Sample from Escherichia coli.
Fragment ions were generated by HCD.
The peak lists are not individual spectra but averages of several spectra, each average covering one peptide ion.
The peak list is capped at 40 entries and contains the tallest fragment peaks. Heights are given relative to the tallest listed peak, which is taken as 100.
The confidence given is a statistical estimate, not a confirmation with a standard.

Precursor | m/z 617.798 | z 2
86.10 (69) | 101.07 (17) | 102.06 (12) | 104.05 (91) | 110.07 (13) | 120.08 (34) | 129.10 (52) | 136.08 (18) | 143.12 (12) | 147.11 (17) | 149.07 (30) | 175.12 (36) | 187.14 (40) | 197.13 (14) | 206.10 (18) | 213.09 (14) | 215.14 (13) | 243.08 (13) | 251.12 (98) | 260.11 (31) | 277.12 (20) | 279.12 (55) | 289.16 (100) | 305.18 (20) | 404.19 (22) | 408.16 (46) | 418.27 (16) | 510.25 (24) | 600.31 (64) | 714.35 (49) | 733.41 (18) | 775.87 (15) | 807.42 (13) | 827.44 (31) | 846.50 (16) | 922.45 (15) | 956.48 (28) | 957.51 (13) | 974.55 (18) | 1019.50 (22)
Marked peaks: {"175.12": "y_1", "289.16": "y_2", "404.19": "y_3", "600.31": "y_5", "714.35": "y_6", "827.44": "y_7", "956.48": "y_8", "279.12": "b_2", "408.16": "b_3", "251.12": "a_2", "197.13": "int PV", "277.12": "int FE", "86.10": "Imm-L/I", "102.06": "Imm-E", "104.05": "Imm-M", "120.08": "Imm-F"}
Candidates:
1. MFEINPVN(deam)NR (85%)
2. MFEINPVNN(deam)R (10%)
Mods: deamidation on N8; Calculated mass: 1233.5812 Da; Bond coverage: 7 of 9; Protein match: Peptide chain release factor RF2 (prfB, P07012); Taxon: Escherichia coli